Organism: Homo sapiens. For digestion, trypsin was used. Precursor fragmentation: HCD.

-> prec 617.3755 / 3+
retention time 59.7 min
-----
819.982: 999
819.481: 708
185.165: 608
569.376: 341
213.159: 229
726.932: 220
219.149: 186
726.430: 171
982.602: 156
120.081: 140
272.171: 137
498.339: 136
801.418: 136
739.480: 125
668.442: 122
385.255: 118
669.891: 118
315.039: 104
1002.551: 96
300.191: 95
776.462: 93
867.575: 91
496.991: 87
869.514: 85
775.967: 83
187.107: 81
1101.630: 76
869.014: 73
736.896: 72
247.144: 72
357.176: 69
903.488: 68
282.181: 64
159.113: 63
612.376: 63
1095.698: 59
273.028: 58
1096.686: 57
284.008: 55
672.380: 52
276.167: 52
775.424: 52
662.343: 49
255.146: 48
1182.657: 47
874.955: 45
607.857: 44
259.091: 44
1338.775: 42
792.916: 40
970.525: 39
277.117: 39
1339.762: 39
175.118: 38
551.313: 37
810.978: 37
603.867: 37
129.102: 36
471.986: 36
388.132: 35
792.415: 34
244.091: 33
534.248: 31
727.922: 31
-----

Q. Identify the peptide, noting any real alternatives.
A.
* LVSVIDQIDKAVAIIPR [confident, 99%]

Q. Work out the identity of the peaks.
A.
y1	175.12
y2	272.17
y3	385.26
y4	498.34
y5	569.38
y6	668.44
y7	739.48
y8	867.58
y9	982.60
y11 2+	612.38
y12	1338.78
y12 2+	669.89
y13 2+	726.43
y14 2+	775.97
y15 2+	819.48
y16 2+	869.01
b2	213.16
b3	300.19
y2-NH3	255.15
y11-NH3 2+	603.87
b3-H2O	282.18
a2	185.17
VS-CO internal	159.11
VS internal	187.11
DQ internal	244.09
IDQ internal	357.18
y13 2+ isotope	726.93
y14 2+ isotope	776.46
y15 2+ isotope	819.98
y16 2+ isotope	869.51
Likely also present: VFEEEIVVQIKEETR/3 at m/z 616.66, with b2 247.14, y2 276.17, y4 534.25, y5 662.34, y6 775.42, y7 903.49, y8 1002.55, y9 1101.63